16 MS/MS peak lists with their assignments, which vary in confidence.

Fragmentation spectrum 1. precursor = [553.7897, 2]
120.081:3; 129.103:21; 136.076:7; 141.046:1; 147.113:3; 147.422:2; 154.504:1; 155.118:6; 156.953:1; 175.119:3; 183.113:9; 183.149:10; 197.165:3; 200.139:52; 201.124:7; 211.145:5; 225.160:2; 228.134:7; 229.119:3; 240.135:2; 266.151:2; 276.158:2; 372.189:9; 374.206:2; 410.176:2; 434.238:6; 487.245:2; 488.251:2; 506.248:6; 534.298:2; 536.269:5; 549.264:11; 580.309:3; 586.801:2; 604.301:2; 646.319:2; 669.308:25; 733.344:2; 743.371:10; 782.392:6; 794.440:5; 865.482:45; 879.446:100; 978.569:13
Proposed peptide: NLPIYTEEK [very likely, 95%]
Precursor error: -0.6 ppm | Share of listed intensity explained: 61% | Backbone bonds with an ion: 6 of 8 | Stretches of unproven order: N1-L2, T6-E7
Interpreted peaks: 129.103 = y1-H2O+ | 136.076 = imm. Y | 147.113 = y1+ | 183.149 = internal-LP-CO | 200.139 = a2+ | 211.145 = internal-LP | 228.134 = b2+ | 276.158 = y2+ | 374.206 = internal-PIY | 488.251 = y8-NH3++ | 506.248 = y4+ | 604.301 = internal-PIYTE | 669.308 = y5+ | 733.344 = internal-PIYTEE | 782.392 = y6+ | 879.446 = y7+

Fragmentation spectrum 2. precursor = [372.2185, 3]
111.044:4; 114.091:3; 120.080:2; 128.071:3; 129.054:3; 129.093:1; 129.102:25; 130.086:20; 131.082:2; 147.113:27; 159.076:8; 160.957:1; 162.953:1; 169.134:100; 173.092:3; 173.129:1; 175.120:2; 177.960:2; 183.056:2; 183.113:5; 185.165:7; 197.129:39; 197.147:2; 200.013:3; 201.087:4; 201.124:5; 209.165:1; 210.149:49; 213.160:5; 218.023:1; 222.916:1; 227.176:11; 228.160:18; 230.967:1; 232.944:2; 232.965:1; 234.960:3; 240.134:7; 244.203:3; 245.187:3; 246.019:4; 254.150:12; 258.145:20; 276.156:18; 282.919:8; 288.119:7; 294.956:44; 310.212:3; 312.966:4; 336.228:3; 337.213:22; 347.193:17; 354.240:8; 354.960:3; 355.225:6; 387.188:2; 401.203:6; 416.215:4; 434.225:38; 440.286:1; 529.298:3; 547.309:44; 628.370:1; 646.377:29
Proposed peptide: no peptide assigned

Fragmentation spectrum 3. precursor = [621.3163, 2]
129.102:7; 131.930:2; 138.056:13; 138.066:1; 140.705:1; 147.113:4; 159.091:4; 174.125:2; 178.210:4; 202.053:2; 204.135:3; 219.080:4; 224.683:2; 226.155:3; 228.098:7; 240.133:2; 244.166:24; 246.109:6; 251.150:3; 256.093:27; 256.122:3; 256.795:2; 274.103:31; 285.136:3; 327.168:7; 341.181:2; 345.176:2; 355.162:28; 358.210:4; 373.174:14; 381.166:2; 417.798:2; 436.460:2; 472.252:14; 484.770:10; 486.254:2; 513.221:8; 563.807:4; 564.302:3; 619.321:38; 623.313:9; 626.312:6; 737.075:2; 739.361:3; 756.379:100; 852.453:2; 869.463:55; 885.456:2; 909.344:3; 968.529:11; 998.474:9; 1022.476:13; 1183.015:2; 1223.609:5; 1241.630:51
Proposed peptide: none found

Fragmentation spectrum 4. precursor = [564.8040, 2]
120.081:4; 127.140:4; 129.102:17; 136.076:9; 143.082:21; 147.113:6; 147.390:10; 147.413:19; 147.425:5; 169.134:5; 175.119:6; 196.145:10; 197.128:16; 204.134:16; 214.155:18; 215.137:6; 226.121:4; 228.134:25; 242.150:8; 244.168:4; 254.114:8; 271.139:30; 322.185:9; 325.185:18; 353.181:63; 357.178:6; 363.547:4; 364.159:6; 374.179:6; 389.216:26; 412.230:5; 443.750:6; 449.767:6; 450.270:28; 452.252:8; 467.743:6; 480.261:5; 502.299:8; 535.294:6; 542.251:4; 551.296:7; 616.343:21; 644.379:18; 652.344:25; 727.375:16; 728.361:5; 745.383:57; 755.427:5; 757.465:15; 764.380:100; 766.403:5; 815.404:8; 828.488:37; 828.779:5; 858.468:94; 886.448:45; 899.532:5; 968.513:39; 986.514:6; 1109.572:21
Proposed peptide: AAQLQEELAR [likely, 70%]; else another sequence or form [long shot, 30%]
Interpreted peaks: 143.082 = b2+ | 175.119 = y1+ | 254.114 = b3-NH3+ | 271.139 = b3+ | 727.375 = y6-H2O+ | 728.361 = y6-NH3+ | 745.383 = y6+ | 858.468 = y7+ | 968.513 = y8-H2O+

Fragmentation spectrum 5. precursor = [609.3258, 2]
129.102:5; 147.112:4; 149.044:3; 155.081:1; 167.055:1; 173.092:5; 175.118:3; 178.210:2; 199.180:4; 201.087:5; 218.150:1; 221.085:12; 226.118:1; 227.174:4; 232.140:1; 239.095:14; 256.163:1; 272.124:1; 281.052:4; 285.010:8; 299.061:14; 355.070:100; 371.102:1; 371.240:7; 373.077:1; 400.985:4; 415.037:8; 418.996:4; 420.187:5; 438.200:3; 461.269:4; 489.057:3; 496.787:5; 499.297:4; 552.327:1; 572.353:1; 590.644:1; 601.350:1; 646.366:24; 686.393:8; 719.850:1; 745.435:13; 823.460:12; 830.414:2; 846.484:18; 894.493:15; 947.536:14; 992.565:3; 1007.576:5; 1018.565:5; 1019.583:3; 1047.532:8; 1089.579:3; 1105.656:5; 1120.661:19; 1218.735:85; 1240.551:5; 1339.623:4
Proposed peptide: none found

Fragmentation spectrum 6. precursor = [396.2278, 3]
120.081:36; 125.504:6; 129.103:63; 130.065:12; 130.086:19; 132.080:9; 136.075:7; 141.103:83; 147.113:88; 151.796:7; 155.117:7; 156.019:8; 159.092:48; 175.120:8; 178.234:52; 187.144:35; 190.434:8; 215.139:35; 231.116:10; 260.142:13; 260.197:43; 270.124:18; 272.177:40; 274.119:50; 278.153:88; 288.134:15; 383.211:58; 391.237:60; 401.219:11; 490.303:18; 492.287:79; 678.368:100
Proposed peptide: no peptide assigned

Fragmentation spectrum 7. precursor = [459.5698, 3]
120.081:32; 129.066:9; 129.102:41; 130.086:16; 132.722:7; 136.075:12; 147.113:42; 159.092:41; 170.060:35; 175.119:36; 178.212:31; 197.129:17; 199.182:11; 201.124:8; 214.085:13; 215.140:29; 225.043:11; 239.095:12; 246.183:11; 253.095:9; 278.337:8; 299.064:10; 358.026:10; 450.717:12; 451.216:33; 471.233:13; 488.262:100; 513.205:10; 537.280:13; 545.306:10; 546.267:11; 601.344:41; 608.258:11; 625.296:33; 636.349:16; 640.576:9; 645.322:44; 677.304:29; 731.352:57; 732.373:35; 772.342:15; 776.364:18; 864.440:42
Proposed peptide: AGM(ox)KKEAVQNER [likely, 65%]; else another sequence or form [long shot, 35%]
Interpreted peaks: 129.066 = b2+ | 175.119 = y1+ | 537.280 = b10++ | 546.267 = y4+ | 732.373 = b7+

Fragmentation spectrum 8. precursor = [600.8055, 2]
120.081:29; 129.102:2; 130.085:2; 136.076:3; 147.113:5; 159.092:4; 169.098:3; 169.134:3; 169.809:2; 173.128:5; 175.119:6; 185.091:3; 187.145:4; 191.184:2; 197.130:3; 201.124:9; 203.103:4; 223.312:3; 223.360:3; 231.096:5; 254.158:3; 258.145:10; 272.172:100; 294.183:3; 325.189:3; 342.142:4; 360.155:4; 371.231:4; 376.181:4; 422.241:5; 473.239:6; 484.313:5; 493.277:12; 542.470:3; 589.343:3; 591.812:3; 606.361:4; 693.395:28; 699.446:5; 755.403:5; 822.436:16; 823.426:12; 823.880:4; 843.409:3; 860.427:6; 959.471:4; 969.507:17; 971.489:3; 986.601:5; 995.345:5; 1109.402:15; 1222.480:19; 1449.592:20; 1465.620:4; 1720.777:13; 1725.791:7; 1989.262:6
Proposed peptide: unassigned

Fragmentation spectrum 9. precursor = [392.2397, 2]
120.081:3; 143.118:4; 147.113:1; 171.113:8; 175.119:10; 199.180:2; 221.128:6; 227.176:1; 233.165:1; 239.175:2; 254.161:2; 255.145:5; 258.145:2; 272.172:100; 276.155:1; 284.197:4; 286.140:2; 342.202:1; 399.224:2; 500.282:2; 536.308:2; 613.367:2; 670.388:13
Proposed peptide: IGLLDPR [likely, 75%]; else IGILDPR [long shot, 5%]; else another sequence or form [long shot, 20%]
Mass alone cannot separate the I and L versions.
Interpreted peaks for the leading candidate: 143.118 = a2+ | 171.113 = b2+ | 175.119 = y1+ | 199.180 = internal-LL-CO | 227.176 = internal-LL | 254.161 = y2-H2O+ | 255.145 = y2-NH3+ | 272.172 = y2+ | 284.197 = b3+ | 342.202 = internal-LLD | 399.224 = internal-GLLD | 500.282 = y4+ | 613.367 = y5+ | 670.388 = y6+

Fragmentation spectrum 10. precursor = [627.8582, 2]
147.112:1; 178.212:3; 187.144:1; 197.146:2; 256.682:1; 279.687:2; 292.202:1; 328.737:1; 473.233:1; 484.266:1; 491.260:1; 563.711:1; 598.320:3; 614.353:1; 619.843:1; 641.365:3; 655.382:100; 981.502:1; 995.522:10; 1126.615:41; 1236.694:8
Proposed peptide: no confident match

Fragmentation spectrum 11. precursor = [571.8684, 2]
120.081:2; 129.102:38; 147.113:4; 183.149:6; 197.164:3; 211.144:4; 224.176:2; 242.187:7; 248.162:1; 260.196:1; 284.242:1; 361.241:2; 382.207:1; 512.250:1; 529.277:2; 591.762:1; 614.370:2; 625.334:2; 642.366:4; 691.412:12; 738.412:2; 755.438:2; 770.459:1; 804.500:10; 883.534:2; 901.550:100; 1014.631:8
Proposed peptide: KLPLGNFLLK [near certain, 99%]
Precursor error: -0.1 ppm | Share of listed intensity explained: 90% | Backbone bonds with an ion: 7 of 9 | From protein: MD-2-related lipid-recognition protein-like (LOC113506254, A0A7E5WX73) | Species: Trichoplusia ni | Stretches of unproven order: G5-F7
Interpreted peaks: 120.081 = imm. F | 129.102 = y1-H2O+ | 147.113 = y1+ | 183.149 = internal-LP-CO | 211.144 = internal-LP | 224.176 = b2-H2O+ | 242.187 = b2+ | 260.196 = y2+ | 382.207 = internal-PLGN | 529.277 = internal-PLGNF | 691.412 = y6+ | 770.459 = b7+ | 804.500 = y7+ | 883.534 = b8+ | 901.550 = y8+ | 1014.631 = y9+

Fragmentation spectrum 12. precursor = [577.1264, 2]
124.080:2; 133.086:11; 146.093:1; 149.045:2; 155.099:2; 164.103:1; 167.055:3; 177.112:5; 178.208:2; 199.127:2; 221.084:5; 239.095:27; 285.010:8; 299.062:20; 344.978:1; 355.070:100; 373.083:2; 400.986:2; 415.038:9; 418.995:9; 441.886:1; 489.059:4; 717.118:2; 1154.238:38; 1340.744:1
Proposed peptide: no confident match

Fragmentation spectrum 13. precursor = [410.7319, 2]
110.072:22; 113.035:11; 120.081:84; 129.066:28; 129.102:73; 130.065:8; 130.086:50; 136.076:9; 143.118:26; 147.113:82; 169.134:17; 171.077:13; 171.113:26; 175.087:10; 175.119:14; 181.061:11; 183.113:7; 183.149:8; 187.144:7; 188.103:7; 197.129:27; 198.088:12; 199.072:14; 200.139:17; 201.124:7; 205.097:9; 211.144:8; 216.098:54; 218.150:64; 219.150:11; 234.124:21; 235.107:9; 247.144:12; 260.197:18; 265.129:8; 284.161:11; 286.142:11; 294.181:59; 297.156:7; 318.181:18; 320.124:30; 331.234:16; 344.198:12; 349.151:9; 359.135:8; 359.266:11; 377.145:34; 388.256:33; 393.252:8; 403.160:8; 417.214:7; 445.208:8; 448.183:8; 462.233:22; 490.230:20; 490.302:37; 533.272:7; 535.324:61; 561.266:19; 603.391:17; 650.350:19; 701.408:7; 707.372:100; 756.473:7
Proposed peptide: IGDFGLAK [near certain, 98%]
Precursor error: +0.2 ppm | Share of listed intensity explained: 56% | Backbone bonds with an ion: 7 of 7 | Stretches of unproven order: none
Interpreted peaks: 120.081 = imm. F | 129.102 = y1-H2O+ | 130.086 = y1-NH3+ | 143.118 = a2+ | 147.113 = y1+ | 171.113 = b2+ | 200.139 = y2-H2O+ | 201.124 = y2-NH3+ | 205.097 = internal-FG | 218.150 = y2+ | 286.142 = b3+ | 318.181 = internal-FGL | 320.124 = internal-GDF | 331.234 = y3+ | 377.145 = internal-GDFG | 388.256 = y4+ | 462.233 = a5+ | 490.230 = b5+ | 535.324 = y5+ | 650.350 = y6+ | 707.372 = y7+

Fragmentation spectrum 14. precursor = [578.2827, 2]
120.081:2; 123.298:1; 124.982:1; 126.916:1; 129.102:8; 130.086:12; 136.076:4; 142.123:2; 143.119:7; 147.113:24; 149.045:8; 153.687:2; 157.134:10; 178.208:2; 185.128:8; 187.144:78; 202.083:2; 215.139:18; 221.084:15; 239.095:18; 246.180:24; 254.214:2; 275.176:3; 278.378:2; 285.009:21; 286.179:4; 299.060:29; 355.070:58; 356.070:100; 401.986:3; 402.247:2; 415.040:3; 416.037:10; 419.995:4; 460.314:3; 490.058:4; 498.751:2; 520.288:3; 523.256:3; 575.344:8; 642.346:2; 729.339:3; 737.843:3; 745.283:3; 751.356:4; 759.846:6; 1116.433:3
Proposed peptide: no peptide assigned

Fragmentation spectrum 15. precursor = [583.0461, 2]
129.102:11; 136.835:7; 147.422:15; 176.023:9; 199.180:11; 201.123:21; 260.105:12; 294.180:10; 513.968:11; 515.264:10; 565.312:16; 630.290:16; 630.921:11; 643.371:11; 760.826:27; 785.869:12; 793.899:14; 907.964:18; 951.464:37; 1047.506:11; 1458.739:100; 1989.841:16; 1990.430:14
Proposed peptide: no peptide assigned

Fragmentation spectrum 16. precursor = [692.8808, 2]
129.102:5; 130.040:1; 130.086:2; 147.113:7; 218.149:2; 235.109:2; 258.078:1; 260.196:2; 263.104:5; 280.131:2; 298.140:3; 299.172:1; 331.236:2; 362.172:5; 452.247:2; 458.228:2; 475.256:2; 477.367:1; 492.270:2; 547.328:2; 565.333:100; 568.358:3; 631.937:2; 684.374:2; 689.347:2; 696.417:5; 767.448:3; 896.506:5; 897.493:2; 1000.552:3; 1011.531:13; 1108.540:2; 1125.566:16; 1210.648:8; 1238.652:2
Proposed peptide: not identified

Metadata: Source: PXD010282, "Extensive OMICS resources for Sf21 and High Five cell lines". Species listed for the study: Spodoptera frugiperda and Trichoplusia ni. Digestion of the proteins employed trypsin. Multiply charged fragments may be listed at their singly charged m/z, since the data were charge-deconvoluted.